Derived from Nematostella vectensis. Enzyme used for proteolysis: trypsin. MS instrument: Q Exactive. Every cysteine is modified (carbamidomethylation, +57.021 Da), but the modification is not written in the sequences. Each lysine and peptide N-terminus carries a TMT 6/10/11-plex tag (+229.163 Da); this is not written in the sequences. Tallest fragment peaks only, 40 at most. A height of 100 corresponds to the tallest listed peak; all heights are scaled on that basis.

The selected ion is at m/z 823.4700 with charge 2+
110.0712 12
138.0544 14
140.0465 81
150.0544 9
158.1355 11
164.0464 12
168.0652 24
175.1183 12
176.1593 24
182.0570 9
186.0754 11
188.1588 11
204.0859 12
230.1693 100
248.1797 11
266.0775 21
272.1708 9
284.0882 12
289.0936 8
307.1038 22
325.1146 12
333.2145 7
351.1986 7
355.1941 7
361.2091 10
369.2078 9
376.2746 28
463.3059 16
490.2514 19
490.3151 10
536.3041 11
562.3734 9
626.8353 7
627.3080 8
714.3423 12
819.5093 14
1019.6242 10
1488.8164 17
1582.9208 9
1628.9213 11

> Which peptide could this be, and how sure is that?
MEHSIGSIVSK, confident, 99%

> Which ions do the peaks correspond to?
110.0712: imm. H
230.1693: whole tag
333.2145: a1
361.2091: b1
376.2746: y1
463.3059: y2
490.2514: b2
562.3734: y3
627.3080: b3
714.3423: b4
819.5093: y6
1019.6242: y8

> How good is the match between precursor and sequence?
Against the calculated m/z of 823.4710, the error is -1.2 ppm.

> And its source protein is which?
EF-hand domain-containing protein (NEMVEDRAFT_v1g160849, A7RN85), residues 766 to 776.

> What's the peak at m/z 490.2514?
What appears at m/z 490.2514 is b2, namely the first 2 residues (ME), charge 1+.

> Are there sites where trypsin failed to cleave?
No.